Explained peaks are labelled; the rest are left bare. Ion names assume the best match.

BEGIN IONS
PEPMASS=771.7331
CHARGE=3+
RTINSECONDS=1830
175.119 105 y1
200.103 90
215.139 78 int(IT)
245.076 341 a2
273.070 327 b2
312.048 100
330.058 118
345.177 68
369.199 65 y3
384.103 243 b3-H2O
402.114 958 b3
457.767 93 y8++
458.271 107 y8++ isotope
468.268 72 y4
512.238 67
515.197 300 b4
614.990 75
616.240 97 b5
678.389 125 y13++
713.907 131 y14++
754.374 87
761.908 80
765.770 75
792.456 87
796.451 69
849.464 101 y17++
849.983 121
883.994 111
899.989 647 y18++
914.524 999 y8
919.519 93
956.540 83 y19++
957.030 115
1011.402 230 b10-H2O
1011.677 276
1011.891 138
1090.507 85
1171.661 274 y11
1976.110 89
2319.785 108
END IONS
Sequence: (fo)-EDEITDGVAALTGVPVHIVHGR - 85%; alternatively another sequence or form - 15%
Modifications: formylation on the N-terminus; Formula: C100H161N29O34; Precursor error: +0.6 ppm; Share of listed intensity explained: 72%; Cleavages seen: 11 of 21; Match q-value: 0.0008; Protein match: Proline iminopeptidase (CCNA_01567, A0A0H3C8E6); Organism: Caulobacter vibrioides; Observed mass: 2312.177 Da

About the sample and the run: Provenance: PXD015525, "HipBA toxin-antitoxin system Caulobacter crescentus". The sample material stems from Caulobacter vibrioides NA1000. Sample details: strain: NA1000; material: cells; genotype: wild type; time: exponential phase; medium: PYE; extract: SCX fraction, IMAC phosphopeptide enrichment. enzyme=trypsin. Acquired on Q Exactive with HCD.